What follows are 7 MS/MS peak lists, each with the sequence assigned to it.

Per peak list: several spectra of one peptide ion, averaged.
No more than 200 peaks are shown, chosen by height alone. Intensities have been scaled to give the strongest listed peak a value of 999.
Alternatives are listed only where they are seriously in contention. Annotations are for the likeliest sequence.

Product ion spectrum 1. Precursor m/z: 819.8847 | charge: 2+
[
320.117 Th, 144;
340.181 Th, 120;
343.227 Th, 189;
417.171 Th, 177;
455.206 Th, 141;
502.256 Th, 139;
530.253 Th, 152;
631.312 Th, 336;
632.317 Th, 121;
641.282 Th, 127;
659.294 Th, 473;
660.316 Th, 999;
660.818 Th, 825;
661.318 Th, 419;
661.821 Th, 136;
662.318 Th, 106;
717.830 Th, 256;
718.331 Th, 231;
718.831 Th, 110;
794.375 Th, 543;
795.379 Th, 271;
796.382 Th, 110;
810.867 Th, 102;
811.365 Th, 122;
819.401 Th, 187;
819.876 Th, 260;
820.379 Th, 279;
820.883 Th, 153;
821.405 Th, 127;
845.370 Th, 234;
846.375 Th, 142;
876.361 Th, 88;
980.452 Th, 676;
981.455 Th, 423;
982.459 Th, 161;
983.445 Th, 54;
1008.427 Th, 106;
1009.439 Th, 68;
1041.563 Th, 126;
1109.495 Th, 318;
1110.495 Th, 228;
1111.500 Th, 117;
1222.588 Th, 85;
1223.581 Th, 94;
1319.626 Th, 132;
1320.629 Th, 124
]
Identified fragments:
m/z 343.227: y(3)
m/z 631.312: y(5)
m/z 794.375: y(6)
m/z 980.452: y(7)
m/z 1109.495: y(8)
m/z 1319.626: y(10)
m/z 660.316: y(10)^2
m/z 717.830: y(11)^2
m/z 320.117: b(3)
m/z 417.171: b(4)
m/z 530.253: b(5)
m/z 659.294: b(6)
m/z 845.370: b(7)
m/z 1008.427: b(8)
m/z 641.282: b(6)-H2O
m/z 502.256: a(5)
m/z 810.867: prec-H2O^2
m/z 811.365: prec-NH3^2
m/z 819.876: prec^2
m/z 340.181: internal-PLE
m/z 455.206: internal-DPLE
m/z 632.317: y(5) iso1
m/z 660.818: y(10)^2 iso1
m/z 661.318: y(10)^2 iso2
m/z 661.821: y(10)^2 iso3
m/z 718.331: y(11)^2 iso1
m/z 718.831: y(11)^2 iso2
m/z 795.379: y(6) iso1
m/z 796.382: y(6) iso2
m/z 820.379: prec^2 iso1
m/z 820.883: prec^2 iso2
m/z 846.375: b(7) iso1
m/z 981.455: y(7) iso1
m/z 982.459: y(7) iso2
m/z 1009.439: b(8) iso1
m/z 1110.495: y(8) iso1
m/z 1111.500: y(8) iso2
m/z 1320.629: y(10) iso1
Rank 1: GFDPLEWYC[Carbamidomethyl]QPVK - 99%

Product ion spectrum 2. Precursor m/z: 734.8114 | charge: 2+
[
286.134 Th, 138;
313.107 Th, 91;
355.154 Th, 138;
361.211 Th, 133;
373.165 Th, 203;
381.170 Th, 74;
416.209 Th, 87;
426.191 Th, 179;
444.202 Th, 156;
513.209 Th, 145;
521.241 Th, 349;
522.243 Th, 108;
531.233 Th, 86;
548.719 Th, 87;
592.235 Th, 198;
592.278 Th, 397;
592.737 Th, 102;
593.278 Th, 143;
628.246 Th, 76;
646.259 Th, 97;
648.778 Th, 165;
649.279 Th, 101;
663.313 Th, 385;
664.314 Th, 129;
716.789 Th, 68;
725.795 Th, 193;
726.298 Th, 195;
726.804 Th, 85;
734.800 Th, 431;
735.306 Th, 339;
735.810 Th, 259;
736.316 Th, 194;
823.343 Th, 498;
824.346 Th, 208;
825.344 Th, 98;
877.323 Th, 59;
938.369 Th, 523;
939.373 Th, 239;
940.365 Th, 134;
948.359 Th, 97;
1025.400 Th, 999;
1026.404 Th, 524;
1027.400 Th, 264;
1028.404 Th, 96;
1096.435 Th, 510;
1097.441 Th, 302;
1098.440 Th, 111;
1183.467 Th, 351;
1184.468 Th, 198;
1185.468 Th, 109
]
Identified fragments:
m/z 361.211: y(3)
m/z 521.241: y(4)
m/z 592.278: y(5)
m/z 663.313: y(6)
m/z 823.343: y(7)
m/z 938.369: y(8)
m/z 1025.400: y(9)
m/z 1096.435: y(10)
m/z 548.719: y(10)^2
m/z 1183.467: y(11)
m/z 592.235: y(11)^2
m/z 648.778: y(12)^2
m/z 286.134: b(3)
m/z 373.165: b(4)
m/z 444.202: b(5)
m/z 531.233: b(6)
m/z 646.259: b(7)
m/z 877.323: b(9)
m/z 948.359: b(10)
m/z 355.154: b(4)-H2O
m/z 426.191: b(5)-H2O
m/z 628.246: b(7)-H2O
m/z 416.209: a(5)
m/z 725.795: prec-H2O^2
m/z 734.800: prec^2
m/z 522.243: y(4) iso1
m/z 592.737: y(11)^2 iso1
m/z 593.278: y(5) iso1
m/z 649.279: y(12)^2 iso1
m/z 664.314: y(6) iso1
m/z 726.298: prec-H2O^2 iso1
m/z 726.804: prec-H2O^2 iso2
m/z 735.306: prec^2 iso1
m/z 735.810: prec^2 iso2
m/z 736.316: prec^2 iso3
m/z 824.346: y(7) iso1
m/z 825.344: y(7) iso2
m/z 939.373: y(8) iso1
m/z 940.365: y(8) iso2
m/z 1026.404: y(9) iso1
m/z 1027.400: y(9) iso2
m/z 1028.404: y(9) iso3
m/z 1097.441: y(10) iso1
m/z 1098.440: y(10) iso2
m/z 1184.468: y(11) iso1
m/z 1185.468: y(11) iso2
Rank 1: GDLSASDC[Carbamidomethyl]AAC[Carbamidomethyl]VSR - 99%

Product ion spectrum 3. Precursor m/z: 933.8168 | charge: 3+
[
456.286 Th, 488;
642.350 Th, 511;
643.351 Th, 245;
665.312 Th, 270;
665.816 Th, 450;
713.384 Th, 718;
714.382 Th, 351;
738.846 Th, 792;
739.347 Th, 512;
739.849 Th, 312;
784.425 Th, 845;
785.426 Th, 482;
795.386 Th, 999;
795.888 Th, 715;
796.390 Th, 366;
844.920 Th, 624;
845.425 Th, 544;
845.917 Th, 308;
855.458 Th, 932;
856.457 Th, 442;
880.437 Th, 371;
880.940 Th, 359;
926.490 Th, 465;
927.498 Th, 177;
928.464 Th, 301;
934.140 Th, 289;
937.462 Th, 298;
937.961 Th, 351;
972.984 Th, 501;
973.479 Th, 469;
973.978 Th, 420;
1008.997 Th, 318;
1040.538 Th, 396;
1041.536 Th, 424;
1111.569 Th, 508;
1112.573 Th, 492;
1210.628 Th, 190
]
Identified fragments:
m/z 456.286: y(4)
m/z 642.350: y(6)
m/z 713.384: y(7)
m/z 784.425: y(8)
m/z 855.458: y(9)
m/z 926.490: y(10)
m/z 1040.538: y(11)
m/z 1111.569: y(12)
m/z 1210.628: y(13)
m/z 665.312: b(12)^2
m/z 738.846: b(13)^2
m/z 795.386: b(14)^2
m/z 844.920: b(15)^2
m/z 880.437: b(16)^2
m/z 937.462: b(17)^2
m/z 972.984: b(18)^2
m/z 928.464: b(17)-H2O^2
m/z 643.351: y(6) iso1
m/z 714.382: y(7) iso1
m/z 739.347: b(13)^2 iso1
m/z 739.849: b(13)^2 iso2
m/z 785.426: y(8) iso1
m/z 795.888: b(14)^2 iso1
m/z 796.390: b(14)^2 iso2
m/z 845.425: b(15)^2 iso1
m/z 845.917: b(15)^2 iso2
m/z 856.457: y(9) iso1
m/z 880.940: b(16)^2 iso1
m/z 927.498: y(10) iso1
m/z 937.961: b(17)^2 iso1
m/z 973.479: b(18)^2 iso1
m/z 973.978: b(18)^2 iso2
m/z 1041.536: y(11) iso1
m/z 1112.573: y(12) iso1
Rank 1: GLPLC[Carbamidomethyl]HSVHAEQFLVANAAAAGEPALR - 90%

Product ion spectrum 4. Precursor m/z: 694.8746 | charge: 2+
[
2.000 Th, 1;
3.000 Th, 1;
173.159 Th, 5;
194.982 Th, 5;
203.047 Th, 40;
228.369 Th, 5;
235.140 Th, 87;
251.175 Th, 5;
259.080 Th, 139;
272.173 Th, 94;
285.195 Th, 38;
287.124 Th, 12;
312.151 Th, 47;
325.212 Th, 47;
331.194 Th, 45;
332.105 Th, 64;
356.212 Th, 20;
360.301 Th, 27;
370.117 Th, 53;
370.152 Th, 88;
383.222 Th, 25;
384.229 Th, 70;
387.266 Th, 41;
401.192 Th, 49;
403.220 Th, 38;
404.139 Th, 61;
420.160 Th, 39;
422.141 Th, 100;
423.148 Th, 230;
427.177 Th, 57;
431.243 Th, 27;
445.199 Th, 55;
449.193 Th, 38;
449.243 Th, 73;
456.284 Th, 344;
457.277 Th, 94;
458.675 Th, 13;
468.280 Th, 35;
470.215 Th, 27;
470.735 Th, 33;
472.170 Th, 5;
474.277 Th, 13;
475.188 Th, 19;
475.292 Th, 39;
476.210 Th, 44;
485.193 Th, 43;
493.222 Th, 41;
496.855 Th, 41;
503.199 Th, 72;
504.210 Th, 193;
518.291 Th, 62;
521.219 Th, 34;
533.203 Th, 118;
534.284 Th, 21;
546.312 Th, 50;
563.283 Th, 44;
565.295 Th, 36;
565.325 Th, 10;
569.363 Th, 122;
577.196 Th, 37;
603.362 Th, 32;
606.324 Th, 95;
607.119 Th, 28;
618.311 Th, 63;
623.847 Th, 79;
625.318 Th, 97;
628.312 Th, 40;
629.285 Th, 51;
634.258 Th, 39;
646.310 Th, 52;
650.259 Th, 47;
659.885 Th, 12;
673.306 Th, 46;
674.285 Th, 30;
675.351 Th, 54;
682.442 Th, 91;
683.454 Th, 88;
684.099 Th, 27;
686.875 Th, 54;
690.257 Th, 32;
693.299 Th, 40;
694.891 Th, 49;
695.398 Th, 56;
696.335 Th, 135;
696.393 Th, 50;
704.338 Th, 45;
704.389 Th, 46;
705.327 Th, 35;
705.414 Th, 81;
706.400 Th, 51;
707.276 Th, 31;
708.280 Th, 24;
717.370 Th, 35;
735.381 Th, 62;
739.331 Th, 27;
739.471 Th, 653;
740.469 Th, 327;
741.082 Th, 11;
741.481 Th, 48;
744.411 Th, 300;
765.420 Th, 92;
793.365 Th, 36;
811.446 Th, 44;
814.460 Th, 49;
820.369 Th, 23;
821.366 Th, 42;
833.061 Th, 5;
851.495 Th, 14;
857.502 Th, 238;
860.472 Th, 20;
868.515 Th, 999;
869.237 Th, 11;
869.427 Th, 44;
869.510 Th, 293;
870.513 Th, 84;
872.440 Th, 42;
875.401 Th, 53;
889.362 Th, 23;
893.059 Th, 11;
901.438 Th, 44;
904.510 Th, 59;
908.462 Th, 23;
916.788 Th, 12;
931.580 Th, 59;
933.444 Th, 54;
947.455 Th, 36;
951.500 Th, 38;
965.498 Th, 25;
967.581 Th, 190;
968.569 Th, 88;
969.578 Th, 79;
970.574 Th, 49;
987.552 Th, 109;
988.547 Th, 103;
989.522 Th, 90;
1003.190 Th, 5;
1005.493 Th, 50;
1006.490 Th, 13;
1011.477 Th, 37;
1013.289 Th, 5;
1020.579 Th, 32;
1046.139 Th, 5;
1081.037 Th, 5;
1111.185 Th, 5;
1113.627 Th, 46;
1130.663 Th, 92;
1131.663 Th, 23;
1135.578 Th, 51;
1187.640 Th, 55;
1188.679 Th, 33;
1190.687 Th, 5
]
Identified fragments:
m/z 272.173: y(2)
m/z 456.284: y(4)
m/z 569.363: y(5)
m/z 682.442: y(6)
m/z 739.471: y(7)
m/z 868.515: y(8)
m/z 967.581: y(9)
m/z 1130.663: y(10)
m/z 422.141: b(3)
m/z 521.219: b(4)
m/z 650.259: b(5)
m/z 707.276: b(6)
m/z 820.369: b(7)
m/z 933.444: b(8)
m/z 851.495: y(8)-NH3
m/z 475.292: y(9)-H2O^2
m/z 1113.627: y(10)-NH3
m/z 404.139: b(3)-H2O
m/z 503.199: b(4)-H2O
m/z 493.222: a(4)
m/z 449.193: internal-YVEG
m/z 708.280: b(6) iso1
m/z 740.469: y(7) iso1
m/z 741.481: y(7) iso2
m/z 869.510: y(8) iso1
m/z 870.513: y(8) iso2
m/z 968.569: y(9) iso1
m/z 969.578: y(9) iso2
m/z 970.574: y(9) iso3
m/z 1131.663: y(10) iso1
Rank 1: EEYVEGLIAIPR - 99%

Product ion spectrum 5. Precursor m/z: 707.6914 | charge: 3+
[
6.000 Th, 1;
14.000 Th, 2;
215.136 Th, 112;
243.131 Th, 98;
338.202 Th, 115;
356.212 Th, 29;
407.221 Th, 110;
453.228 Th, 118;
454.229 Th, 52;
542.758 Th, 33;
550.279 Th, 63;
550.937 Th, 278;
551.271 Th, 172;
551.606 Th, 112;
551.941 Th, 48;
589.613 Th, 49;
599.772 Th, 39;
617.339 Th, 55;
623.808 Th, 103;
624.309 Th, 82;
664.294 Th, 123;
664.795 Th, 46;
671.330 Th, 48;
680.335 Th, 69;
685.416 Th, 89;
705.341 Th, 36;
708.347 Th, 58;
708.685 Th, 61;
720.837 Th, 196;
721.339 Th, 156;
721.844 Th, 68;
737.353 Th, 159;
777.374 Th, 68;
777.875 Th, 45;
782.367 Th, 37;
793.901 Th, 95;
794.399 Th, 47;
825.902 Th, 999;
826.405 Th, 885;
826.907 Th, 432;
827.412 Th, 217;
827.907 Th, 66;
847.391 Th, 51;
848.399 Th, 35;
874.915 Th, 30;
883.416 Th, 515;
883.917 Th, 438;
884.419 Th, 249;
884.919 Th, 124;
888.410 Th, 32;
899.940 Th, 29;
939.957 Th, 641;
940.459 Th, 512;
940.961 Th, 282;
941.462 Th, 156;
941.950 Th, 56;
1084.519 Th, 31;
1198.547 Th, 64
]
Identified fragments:
m/z 617.339: y(5)
m/z 847.391: y(7)
m/z 1198.547: y(10)
m/z 599.772: y(10)^2
m/z 664.294: y(11)^2
m/z 720.837: y(12)^2
m/z 777.374: y(13)^2
m/z 825.902: y(14)^2
m/z 883.416: y(15)^2
m/z 939.957: y(16)^2
m/z 243.131: b(2)
m/z 356.212: b(3)
m/z 338.202: b(3)-H2O
m/z 453.228: b(4)-H2O
m/z 550.279: b(5)-H2O
m/z 215.136: a(2)
m/z 705.341: internal-PLLEDH
m/z 454.229: b(4)-H2O iso1
m/z 664.795: y(11)^2 iso1
m/z 721.339: y(12)^2 iso1
m/z 721.844: y(12)^2 iso2
m/z 777.875: y(13)^2 iso1
m/z 826.405: y(14)^2 iso1
m/z 826.907: y(14)^2 iso2
m/z 827.412: y(14)^2 iso3
m/z 848.399: y(7) iso1
m/z 883.917: y(15)^2 iso1
m/z 884.419: y(15)^2 iso2
m/z 884.919: y(15)^2 iso3
m/z 940.459: y(16)^2 iso1
m/z 940.961: y(16)^2 iso2
m/z 941.462: y(16)^2 iso3
Rank 1: EILDPLLEDHVDDEVLEK - 99%

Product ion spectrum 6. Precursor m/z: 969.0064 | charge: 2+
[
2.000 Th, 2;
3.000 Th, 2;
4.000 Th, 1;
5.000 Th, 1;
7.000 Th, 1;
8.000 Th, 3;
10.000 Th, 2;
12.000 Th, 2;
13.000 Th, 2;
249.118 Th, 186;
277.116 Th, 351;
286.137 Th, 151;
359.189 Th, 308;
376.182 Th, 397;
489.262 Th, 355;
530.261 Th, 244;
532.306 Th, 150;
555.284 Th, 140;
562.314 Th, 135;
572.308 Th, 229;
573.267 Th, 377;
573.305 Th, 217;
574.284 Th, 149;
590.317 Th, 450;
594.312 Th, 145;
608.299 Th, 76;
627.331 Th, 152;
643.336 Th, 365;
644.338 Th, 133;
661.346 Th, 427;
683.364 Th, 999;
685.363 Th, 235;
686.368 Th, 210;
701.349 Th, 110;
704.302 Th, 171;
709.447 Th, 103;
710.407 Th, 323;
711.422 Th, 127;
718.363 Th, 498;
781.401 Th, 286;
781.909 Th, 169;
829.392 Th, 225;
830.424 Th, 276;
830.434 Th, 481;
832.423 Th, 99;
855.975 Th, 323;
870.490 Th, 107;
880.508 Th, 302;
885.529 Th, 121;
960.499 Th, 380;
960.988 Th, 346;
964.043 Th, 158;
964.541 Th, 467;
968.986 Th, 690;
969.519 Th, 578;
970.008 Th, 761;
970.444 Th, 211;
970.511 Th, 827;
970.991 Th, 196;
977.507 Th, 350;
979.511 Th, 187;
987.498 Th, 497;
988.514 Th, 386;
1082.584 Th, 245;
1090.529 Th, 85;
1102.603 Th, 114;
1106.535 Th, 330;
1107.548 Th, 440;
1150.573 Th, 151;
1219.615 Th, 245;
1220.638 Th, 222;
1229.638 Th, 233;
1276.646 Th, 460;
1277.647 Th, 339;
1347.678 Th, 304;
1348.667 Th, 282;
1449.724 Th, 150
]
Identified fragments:
m/z 359.189: y(3)
m/z 683.364: y(7)
m/z 830.434: y(8)
m/z 977.507: y(9)
m/z 1106.535: y(10)
m/z 1219.615: y(11)
m/z 1276.646: y(12)
m/z 1347.678: y(13)
m/z 781.401: y(15)^2
m/z 277.116: b(2)
m/z 376.182: b(3)
m/z 489.262: b(4)
m/z 590.317: b(5)
m/z 661.346: b(6)
m/z 718.363: b(7)
m/z 960.499: b(9)
m/z 1107.548: b(10)
m/z 572.308: b(5)-H2O
m/z 643.336: b(6)-H2O
m/z 249.118: a(2)
m/z 562.314: a(5)
m/z 968.986: prec^2
m/z 644.338: b(6)-H2O iso1
m/z 781.909: y(15)^2 iso1
m/z 1220.638: y(11) iso1
m/z 1277.647: y(12) iso1
m/z 1348.667: y(13) iso1
Rank 1: EFVLTAGLEFFPLGGDPK - 98%

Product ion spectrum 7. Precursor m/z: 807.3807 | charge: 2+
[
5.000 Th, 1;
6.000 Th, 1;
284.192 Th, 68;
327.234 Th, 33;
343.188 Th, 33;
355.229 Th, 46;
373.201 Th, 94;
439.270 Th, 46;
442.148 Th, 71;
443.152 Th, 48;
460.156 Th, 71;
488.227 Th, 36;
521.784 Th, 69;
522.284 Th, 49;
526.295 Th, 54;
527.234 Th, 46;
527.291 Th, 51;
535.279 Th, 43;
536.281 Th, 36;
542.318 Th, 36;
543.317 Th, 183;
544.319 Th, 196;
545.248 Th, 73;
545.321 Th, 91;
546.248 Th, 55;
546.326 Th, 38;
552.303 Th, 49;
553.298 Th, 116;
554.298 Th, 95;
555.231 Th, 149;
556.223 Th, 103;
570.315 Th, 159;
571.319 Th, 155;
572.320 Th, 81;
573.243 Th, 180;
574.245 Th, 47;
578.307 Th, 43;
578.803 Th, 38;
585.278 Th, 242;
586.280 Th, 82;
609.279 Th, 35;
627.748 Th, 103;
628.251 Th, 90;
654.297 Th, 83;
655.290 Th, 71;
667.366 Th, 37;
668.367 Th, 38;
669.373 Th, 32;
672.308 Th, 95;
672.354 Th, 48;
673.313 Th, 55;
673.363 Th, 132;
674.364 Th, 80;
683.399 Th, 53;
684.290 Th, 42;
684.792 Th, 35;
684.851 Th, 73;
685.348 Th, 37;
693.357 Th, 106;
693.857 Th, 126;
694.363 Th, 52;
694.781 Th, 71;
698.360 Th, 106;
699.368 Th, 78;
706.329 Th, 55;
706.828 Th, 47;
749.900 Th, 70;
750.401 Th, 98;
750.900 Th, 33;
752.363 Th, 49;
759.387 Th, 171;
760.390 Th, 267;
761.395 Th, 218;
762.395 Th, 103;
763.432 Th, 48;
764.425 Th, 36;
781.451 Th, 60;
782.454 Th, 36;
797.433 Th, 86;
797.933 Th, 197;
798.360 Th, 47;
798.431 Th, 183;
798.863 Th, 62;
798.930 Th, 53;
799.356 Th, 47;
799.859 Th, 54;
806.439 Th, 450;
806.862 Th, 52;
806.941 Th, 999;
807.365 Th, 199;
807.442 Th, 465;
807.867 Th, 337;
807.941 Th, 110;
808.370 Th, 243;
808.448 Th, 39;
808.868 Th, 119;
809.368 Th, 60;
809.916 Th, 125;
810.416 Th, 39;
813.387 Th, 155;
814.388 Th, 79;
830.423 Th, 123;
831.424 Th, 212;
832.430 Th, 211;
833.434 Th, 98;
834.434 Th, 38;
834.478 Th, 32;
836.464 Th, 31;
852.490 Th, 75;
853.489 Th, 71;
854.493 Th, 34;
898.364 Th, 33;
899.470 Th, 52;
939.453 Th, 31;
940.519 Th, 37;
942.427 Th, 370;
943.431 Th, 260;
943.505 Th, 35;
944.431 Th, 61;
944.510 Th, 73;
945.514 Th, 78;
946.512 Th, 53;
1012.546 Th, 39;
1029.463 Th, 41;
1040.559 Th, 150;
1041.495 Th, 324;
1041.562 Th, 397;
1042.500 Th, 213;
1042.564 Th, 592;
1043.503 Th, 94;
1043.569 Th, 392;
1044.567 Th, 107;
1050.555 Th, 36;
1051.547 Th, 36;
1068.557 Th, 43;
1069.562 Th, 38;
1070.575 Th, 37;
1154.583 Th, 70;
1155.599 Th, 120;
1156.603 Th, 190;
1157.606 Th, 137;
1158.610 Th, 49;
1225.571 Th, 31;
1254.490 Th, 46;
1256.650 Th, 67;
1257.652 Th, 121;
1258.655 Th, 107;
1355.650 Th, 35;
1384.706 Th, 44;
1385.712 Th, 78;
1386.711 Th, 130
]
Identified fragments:
m/z 373.201: y(3)
m/z 488.227: y(4)
m/z 585.278: y(5)
m/z 698.360: y(6)
m/z 813.387: y(7)
m/z 942.427: y(8)
m/z 1041.495: y(9)
m/z 1154.583: y(10)
m/z 1355.650: y(12)
m/z 460.156: b(4)
m/z 573.243: b(5)
m/z 672.308: b(6)
m/z 1029.463: b(9)
m/z 442.148: b(4)-H2O
m/z 555.231: b(5)-H2O
m/z 556.223: b(5)-NH3
m/z 654.297: b(6)-H2O
m/z 655.290: b(6)-NH3
m/z 898.364: b(8)-H2O
m/z 545.248: a(5)
m/z 798.360: prec-H2O^2
m/z 798.863: prec-NH3^2
m/z 807.365: prec^2
m/z 546.248: a(5) iso1
m/z 574.245: b(5) iso1
m/z 586.280: y(5) iso1
m/z 673.313: b(6) iso1
m/z 699.368: y(6) iso1
m/z 799.356: prec-NH3^2 iso1
m/z 799.859: prec-NH3^2 iso2
m/z 807.867: prec^2 iso1
m/z 808.370: prec^2 iso2
m/z 808.868: prec^2 iso3
m/z 814.388: y(7) iso1
m/z 943.431: y(8) iso1
m/z 944.431: y(8) iso2
m/z 1042.500: y(9) iso1
m/z 1043.503: y(9) iso2
Rank 1: EESNLVEDLPDPEK - 99%

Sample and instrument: The sample derives from Zea mays. Fragmentation was carried out by CID.